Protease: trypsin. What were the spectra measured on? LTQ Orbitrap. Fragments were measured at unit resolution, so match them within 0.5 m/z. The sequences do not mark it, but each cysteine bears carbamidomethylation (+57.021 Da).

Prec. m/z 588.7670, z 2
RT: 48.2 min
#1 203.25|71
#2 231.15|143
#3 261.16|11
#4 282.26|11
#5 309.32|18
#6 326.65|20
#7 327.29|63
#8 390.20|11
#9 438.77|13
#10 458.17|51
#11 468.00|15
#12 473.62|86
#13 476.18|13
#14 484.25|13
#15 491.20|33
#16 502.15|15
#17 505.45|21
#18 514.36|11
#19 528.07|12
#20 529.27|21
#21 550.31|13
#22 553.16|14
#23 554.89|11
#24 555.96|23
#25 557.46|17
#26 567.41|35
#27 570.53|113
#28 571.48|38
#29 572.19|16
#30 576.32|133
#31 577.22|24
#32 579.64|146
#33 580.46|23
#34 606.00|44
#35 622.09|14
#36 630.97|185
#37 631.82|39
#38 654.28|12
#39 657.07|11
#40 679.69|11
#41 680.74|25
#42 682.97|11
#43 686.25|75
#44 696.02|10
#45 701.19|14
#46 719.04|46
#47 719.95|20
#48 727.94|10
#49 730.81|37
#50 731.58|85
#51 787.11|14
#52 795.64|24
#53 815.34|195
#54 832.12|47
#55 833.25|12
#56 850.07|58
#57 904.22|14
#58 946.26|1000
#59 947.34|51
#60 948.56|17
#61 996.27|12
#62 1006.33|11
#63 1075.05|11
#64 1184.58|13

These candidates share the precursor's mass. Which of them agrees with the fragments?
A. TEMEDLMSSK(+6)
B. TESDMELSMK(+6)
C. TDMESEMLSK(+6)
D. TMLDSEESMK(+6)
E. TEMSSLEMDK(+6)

A, i.e. TEMEDLMSSK(+6). How many b and y ions match? 13 for A, 5 for B, 2 for C, 1 for D and 7 for E.

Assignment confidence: near certain
What each peak is:
327.29  y3 +SSK(+6)
458.17  y4 +M
686.25  y6 +DL
815.34  y7 +E
946.26  y8 +M
473.62  y8++
231.15  b2 +TE
491.20  b4 +ME
606.00  b5 +D
719.04  b6 +L
850.07  b7 +M
529.27  y9-H2O++
832.12  b7-H2O
579.64  prec-H2O++
719.95  b6 M+1
833.25  b7-H2O M+1
947.34  y8 M+1